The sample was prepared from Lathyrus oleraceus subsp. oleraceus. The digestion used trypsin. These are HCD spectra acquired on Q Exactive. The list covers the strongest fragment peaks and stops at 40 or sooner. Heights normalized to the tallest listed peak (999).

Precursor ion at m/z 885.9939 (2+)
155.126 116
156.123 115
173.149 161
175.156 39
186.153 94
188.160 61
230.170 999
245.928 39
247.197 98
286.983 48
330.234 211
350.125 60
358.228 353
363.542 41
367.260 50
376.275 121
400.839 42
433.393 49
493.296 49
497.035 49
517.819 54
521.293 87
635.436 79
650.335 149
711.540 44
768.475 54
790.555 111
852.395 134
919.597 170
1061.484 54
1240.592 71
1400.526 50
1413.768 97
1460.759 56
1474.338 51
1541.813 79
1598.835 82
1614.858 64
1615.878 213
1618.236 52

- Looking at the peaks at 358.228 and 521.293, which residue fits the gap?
  The residue matching the gap of 163.065 is tyrosine (Y), residue mass 163.063.

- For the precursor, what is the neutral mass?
  Computed: 1769.973 Da. Method: (m/z − 1.00728) × 2.

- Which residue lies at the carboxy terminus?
  K, that is, lysine.

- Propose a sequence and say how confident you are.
  1) (tmt)-QYESDEGK(tmt)K(tmt) (prob. 0.99)

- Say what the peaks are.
  y1: 376.275
y3: 790.555
y4: 919.597
y5^2: 517.819
y8: 1413.768
b1: 358.228
b2: 521.293
b3: 650.335
b5: 852.395
a1: 330.234
a2: 493.296
cleaved tag: 230.170